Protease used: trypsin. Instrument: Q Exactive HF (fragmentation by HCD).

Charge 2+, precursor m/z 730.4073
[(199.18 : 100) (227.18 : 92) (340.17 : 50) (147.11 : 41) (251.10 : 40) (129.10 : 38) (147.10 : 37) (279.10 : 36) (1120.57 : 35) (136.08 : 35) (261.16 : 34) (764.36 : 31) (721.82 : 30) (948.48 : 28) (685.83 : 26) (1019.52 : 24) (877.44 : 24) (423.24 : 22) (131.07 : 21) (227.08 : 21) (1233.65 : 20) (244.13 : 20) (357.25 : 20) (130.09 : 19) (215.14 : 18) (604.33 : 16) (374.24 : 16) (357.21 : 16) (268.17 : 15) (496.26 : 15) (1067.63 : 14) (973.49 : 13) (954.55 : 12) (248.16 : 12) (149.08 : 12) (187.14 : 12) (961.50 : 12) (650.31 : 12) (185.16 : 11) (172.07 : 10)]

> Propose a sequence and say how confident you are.
LIITAAIC[Carbamidomethyl]GAEVTK
Estimated probability: 90%

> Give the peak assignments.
{"a2": 199.18, "b2": 227.18, "y1": 147.11, "y1-H2O": 129.10, "y11": 1120.57, "y7": 764.36, "y9": 948.48, "y10": 1019.52, "y8": 877.44, "y12": 1233.65, "internal TAA": 244.13, "y1-NH3": 130.09, "internal IT": 215.14, "y6": 604.33, "internal ITAA": 357.21, "y2": 248.16, "internal IT-CO": 187.14}

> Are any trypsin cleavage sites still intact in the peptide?
No site was missed.

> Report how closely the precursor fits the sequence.
m/z (calc) = 730.4131; error = -7.9 ppm.

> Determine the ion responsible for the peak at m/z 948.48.
For m/z 948.48, the assignment is y9: the last 9 residues (AICGAEVTK), charge 1+.

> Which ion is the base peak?
That peak, m/z 199.18, is a2: the first 2 residues (LI), charge 1+, minus CO.